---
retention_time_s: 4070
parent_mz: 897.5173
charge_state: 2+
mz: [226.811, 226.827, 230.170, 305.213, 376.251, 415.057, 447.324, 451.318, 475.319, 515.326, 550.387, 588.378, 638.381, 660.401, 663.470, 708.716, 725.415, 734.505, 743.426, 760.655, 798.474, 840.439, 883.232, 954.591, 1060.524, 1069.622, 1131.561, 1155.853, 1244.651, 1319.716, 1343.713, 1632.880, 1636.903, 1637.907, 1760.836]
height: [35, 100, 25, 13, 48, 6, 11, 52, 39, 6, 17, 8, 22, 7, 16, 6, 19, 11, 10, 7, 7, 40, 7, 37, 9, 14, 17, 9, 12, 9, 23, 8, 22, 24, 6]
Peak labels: y1 (451.318) | y2 (550.387) | y3 (663.470) | y4 (734.505) | y6 (954.591) | y7 (1069.622) | y9 (1319.716) | b1 (376.251) | b2 (475.319) | b3 (638.381) | b4 (725.415) | b5 (840.439) | b7 (1060.524) | b8 (1131.561) | b9 (1244.651) | b10 (1343.713) | a2 (447.324) | tag ion (305.213)
Candidate sequences:
#1 (tmtpro)-AVYSN(deam)GYALVK(tmtpro) 0.99
Chemical formula: C71[13C]14H134N14[15N]4O23; Monoisotopic mass: 1793.0220 Da; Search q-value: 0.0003; Protein match: Bdellovibrio beta-sandwich domain-containing protein (Bd1045, Q6MP23); Measured neutral mass: 1793.020 Da

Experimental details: Digestion protease: trypsin. MS used: Orbitrap Fusion Lumos.